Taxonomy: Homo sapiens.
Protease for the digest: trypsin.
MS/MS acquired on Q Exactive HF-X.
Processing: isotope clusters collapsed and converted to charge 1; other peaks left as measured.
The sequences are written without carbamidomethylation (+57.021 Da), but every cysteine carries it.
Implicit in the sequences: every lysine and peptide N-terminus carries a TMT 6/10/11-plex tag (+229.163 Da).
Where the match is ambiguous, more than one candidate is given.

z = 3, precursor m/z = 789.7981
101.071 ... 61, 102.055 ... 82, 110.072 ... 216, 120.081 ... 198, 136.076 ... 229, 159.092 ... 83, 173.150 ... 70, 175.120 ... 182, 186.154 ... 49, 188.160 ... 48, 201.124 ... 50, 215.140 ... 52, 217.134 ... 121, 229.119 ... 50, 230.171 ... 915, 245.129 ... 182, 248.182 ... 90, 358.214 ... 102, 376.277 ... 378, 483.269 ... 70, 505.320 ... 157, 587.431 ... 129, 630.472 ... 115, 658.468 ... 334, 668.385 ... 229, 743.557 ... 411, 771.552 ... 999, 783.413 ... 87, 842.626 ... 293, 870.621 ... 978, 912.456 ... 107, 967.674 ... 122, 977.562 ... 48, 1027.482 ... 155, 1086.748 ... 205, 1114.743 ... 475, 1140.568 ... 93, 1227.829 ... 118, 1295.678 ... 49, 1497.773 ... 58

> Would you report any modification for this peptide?
None.

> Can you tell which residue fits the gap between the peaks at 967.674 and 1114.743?
Taking the difference yields 147.069, in agreement with phenylalanine (F), residue mass 147.068.

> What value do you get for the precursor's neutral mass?
The calculation (m/z − 1.00728) × 3 returns 2366.372 Da.

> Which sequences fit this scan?
KALVPFLLDEDYEK - almost certain, 99%

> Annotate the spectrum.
{"102.055": "imm(E)", "120.081": "imm(F)", "136.076": "imm(Y)", "201.124": "int. LD-28", "217.134": "int. PF-28", "229.119": "int. LD", "230.171": "cleaved tag", "245.129": "int. PF", "358.214": "int. PFL", "376.277": "y1", "505.320": "y2", "587.431": "b1", "630.472": "a2", "658.468": "b2", "668.385": "y3", "743.557": "a3", "771.552": "b3", "783.413": "y4", "842.626": "a4", "870.621": "b4", "912.456": "y5", "967.674": "b5", "1027.482": "y6", "1086.748": "a6", "1114.743": "b6", "1140.568": "y7", "1227.829": "b7", "1497.773": "y10"}

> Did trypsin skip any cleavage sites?
The number of missed sites is 1: after K1.